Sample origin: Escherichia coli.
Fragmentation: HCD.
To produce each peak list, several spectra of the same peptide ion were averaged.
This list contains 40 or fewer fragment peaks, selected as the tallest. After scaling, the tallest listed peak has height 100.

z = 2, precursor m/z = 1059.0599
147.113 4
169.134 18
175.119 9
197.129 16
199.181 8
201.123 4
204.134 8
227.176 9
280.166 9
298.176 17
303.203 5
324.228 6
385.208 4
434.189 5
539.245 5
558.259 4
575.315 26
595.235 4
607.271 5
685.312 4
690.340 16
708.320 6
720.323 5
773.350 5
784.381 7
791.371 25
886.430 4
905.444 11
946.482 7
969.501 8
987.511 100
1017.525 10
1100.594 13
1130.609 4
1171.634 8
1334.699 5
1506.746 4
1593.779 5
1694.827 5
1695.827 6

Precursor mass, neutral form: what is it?
The neutral mass is 2116.105 Da, from (m/z − 1.00728) × 2.

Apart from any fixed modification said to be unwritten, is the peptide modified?
Yes; deamidation on N8 and deamidation on N15.

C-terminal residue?
Residue: lysine (K).

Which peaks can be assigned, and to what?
{"y1": 147.113, "y2": 204.134, "y3": 303.203, "y7": 575.315, "y8": 690.340, "y11": 987.511, "y12": 1100.594, "y13": 1171.634, "y14": 1334.699, "y16": 1506.746, "y17": 1593.779, "y18": 1694.827, "b2": 227.176, "b3": 324.228, "b9": 946.482, "b10": 1017.525, "b11": 1130.609, "y11-H2O": 969.501, "a2": 199.181, "internal PV-CO": 169.134, "internal PV": 197.129, "internal VT": 201.123, "internal PVT-H2O": 280.166, "internal PVT": 298.176, "internal PVTS": 385.208, "y18 isotope": 1695.827}

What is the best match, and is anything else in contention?
1. ILPVTSGN(+0.98)YAIPVTN(+0.98)GSGAVGK - near certain, 99%

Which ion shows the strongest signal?
That peak, m/z 987.511, is y11: the last 11 residues (PVTNGSGAVGK), charge 1+.

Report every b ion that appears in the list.
b2, b3, b9, b10 and b11.

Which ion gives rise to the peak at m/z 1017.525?
Assignment for m/z 1017.525: b10, i.e. the first 10 residues (ILPVTSGNYA), charge 1+.